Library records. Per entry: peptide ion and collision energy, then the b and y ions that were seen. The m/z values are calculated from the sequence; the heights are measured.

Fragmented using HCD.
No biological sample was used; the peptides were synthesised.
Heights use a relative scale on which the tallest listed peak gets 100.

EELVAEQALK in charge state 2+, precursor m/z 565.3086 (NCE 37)
147.113	14	y1
259.092	62	b2
260.197	16	y2
331.234	21	y3
372.177	13	b3
459.293	18	y4
588.335	21	y5
659.372	100	y6
758.441	40	y7
871.525	17	y8

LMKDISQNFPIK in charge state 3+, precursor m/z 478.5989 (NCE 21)
147.113	12	y1
245.132	13	b2
260.197	1	y2
309.684	1	y5^2
344.689	6	b6^2
357.250	30	y3
373.713	6	y6^2
408.718	10	b7^2
417.229	9	y7^2
465.739	6	b8^2
488.254	7	b4
504.318	17	y4
539.273	4	b9^2
587.800	5	b10^2
595.332	100	y10^2
601.338	14	b5
618.361	40	y5
644.342	1	b11^2
660.853	100	y11^2
688.370	8	b6
746.420	18	y6
816.428	7	b7
833.452	8	y7
930.471	5	b8
1061.563	5	y9
1077.540	1	b9

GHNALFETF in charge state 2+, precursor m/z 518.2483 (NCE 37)
166.086	100	y1
195.088	39	b2
267.134	46	y2
309.131	31	b3
380.168	66	b4
493.252	49	b5
640.320	27	b6
769.363	13	b7
870.410	2	b8

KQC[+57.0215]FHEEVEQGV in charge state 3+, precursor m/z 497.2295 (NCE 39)
118.086	53	y1
175.108	39	y2
257.161	3	b2
351.163	24	b5^2
415.684	38	b6^2
417.191	2	b3
480.206	100	b7^2
529.740	31	b8^2
564.260	6	b4
594.261	15	b9^2
701.319	18	b5
830.361	9	b6
959.404	13	b7
1058.472	5	b8
1187.515	2	b9

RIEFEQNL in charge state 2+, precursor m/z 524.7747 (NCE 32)
132.102	32	y1
246.145	19	y2
270.192	11	b2
338.177	12	b5^2
399.235	13	b3
402.206	7	b6^2
459.227	6	b7^2
546.303	48	b4
675.346	100	b5
803.405	85	b6
917.448	46	b7

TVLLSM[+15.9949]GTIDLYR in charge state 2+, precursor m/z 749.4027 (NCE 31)
175.119	11	y1
201.123	100	b2
314.207	87	b3
338.182	9	y2
427.292	8	b4
451.266	19	y3
492.745	4	y8^2
514.324	3	b5
536.261	19	y9^2
566.293	18	y4
592.803	9	y10^2
649.345	14	y11^2
679.377	14	y5
780.425	10	y6
819.428	3	b8
837.446	59	y7
984.482	25	y8
1071.514	99	y9
1184.598	39	y10
1297.682	17	y11

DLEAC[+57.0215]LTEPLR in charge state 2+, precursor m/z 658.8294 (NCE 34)
175.119	33	y1
229.118	100	b2
288.203	5	y2
358.161	63	b3
385.256	84	y3
429.198	19	b4
444.734	5	y7^2
514.298	37	y4
589.229	5	b5
615.346	91	y5
728.430	56	y6
888.461	72	y7
959.498	70	y8
1088.541	30	y9

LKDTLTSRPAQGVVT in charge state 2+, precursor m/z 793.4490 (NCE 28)
120.066	1	y1
219.134	13	y2
242.186	20	b2
357.213	13	b3
375.224	1	y4
458.261	9	b4
503.282	2	y5
571.345	11	b5
606.341	9	b11^2
634.852	26	b12^2
671.372	10	y7
672.393	6	b6
684.386	100	b13^2
733.920	87	b14^2
736.907	11	y14^2
759.425	2	b7
827.473	5	y8
914.505	13	y9
915.526	18	b8
1015.553	28	y10
1083.616	5	b10
1128.637	10	y11
1211.674	5	b11
1229.685	13	y12
1268.696	3	b12
1344.712	32	y13
1367.764	10	b13

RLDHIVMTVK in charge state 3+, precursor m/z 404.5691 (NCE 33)
147.113	27	y1
246.181	14	y2
261.643	26	b4^2
270.192	2	b2
318.185	37	b5^2
347.229	13	y3
367.719	38	b6^2
385.219	67	b3
414.244	1	y7^2
433.239	6	b7^2
478.269	16	y4
483.763	2	b8^2
522.278	100	b4
577.338	21	y5
635.362	17	b5
690.422	3	y6
734.431	7	b6
865.471	2	b7

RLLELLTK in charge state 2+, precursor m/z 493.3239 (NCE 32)
147.113	48	y1
248.160	67	y2
256.663	1	b4^2
270.192	2	b2
361.245	10	y3
383.277	5	b3
420.271	9	b7^2
474.329	7	y4
512.319	60	b4
603.371	2	y5
625.403	96	b5
738.487	100	b6
829.539	2	y7
839.535	32	b7